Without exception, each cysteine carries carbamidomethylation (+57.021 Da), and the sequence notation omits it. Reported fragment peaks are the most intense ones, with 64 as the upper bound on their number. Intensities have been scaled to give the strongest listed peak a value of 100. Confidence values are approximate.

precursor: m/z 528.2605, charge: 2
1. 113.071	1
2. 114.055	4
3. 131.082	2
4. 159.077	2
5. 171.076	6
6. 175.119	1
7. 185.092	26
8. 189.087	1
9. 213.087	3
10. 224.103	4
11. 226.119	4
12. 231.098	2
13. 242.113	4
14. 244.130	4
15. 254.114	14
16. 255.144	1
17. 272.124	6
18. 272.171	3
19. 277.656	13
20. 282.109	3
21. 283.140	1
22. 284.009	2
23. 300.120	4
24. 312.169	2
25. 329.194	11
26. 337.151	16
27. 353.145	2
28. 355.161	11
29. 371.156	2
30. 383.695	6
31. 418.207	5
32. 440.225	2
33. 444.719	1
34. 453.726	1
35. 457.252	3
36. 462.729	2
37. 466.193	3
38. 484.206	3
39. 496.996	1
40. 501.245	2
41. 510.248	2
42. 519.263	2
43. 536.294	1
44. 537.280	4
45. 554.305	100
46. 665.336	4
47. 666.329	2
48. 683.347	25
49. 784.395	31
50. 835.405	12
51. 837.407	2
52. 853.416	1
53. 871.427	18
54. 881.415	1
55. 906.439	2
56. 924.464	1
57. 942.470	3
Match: (ac)-AASTEPQGPR [0.99]
Calculated mass: 1054.5043 Da | Precursor mass error: +2.0 ppm | Explained intensity: 81% | Cleavages seen: 9 of 9 | Protein: START domain-containing protein 10 (STARD10, Q9Y365) | Organism: Homo sapiens | Precursor neutral mass: 1054.506 Da | Residues whose order the peaks leave open: none
Labelled peaks:
1. 113.071	1 "?"
2. 114.055	4 "b1"
3. 131.082	2 "int(AS-CO)"
4. 159.077	2 "int(AS)"
5. 171.076	6 "int(ST-H2O)"
6. 175.119	1 "y1"
7. 185.092	26 "b2"
8. 189.087	1 "int(ST)"
9. 213.087	3 "int(TE-H2O)"
10. 224.103	4 "?"
11. 226.119	4 "int(PQ)"
12. 231.098	2 "int(TE)"
13. 242.113	4 "?"
14. 244.130	4 "a3"
15. 254.114	14 "b3-H2O"
16. 255.144	1 "y2-NH3"
17. 272.124	6 "b3"
18. 272.171	3 "y2"
19. 277.656	13 "y5++"
20. 282.109	3 "?"
21. 283.140	1 "int(PQG)"
22. 284.009	2 "?"
23. 300.120	4 "?"
24. 312.169	2 "y3-NH3"
25. 329.194	11 "y3"
26. 337.151	16 "?"
27. 353.145	2 "?"
28. 355.161	11 "b4-H2O"
29. 371.156	2 "?"
30. 383.695	6 "y7-H2O++"
31. 418.207	5 "?"
32. 440.225	2 "y4-NH3"
33. 444.719	1 "?"
34. 453.726	1 "?"
35. 457.252	3 "y4"
36. 462.729	2 "y9-H2O++"
37. 466.193	3 "?"
38. 484.206	3 "b5-H2O"
39. 496.996	1 "?"
40. 501.245	2 "?"
41. 510.248	2 "?"
42. 519.263	2 "?"
43. 536.294	1 "?"
44. 537.280	4 "y5-NH3"
45. 554.305	100 "y5"
46. 665.336	4 "y6-H2O"
47. 666.329	2 "?"
48. 683.347	25 "y6"
49. 784.395	31 "y7"
50. 835.405	12 "?"
51. 837.407	2 "?"
52. 853.416	1 "y8-H2O"
53. 871.427	18 "y8"
54. 881.415	1 "?"
55. 906.439	2 "?"
56. 924.464	1 "?"
57. 942.470	3 "y9"

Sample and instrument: Sampled organism(s): Homo sapiens. Acquired with HCD fragmentation.